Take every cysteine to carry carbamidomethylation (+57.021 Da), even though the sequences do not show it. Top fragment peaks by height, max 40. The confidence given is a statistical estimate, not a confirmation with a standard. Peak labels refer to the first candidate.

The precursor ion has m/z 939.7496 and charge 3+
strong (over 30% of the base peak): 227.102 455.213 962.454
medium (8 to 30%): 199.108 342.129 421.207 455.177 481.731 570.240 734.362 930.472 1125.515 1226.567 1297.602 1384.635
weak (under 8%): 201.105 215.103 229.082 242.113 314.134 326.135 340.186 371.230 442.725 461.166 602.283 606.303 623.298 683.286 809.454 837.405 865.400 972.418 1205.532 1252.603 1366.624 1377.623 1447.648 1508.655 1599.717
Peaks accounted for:
| m/z | ion |
|---|---|
| 606.30 | y5 |
| 734.36 | y6 |
| 865.40 | y7 |
| 962.45 | y8 |
| 481.73 | y8^2 |
| 1125.52 | y9 |
| 1226.57 | y10 |
| 1297.60 | y11 |
| 1384.64 | y12 |
| 1599.72 | y15 |
| 229.08 | b2 |
| 326.14 | b3 |
| 455.18 | b4 |
| 683.29 | b6 |
| 1366.62 | y12-18 |
| 199.11 | internal-PE-28 |
| 227.10 | internal-PE |
| 340.19 | internal-PEL |
| 342.13 | internal-DPE |
| 455.21 | internal-DPEL |
| 602.28 | internal-PELDF |
Matches:
  [Acetyl]-ADPELDFTTGESGASATYPMQCSALR (99%)
Mods: acetylation on the N-terminus
Molecular formula: C118H181N31O45S2
Monoisotopic mass: 2816.2269 Da
Precursor mass error: +0.0 ppm
Intensity explained: 79%
Cleavages seen: 13 of 25
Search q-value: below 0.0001
Order not shown by the fragments: A1-D2, L5-D6, F7-E11, S12-A14, C22-R26

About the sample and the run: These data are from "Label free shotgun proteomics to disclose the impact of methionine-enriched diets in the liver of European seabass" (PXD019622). Taxonomy: Dicentrarchus labrax. Experimental condition: material: liver; time: 85 days of feeding. Peptides were generated by digestion with trypsin. Note that the instrument was Q Exactive.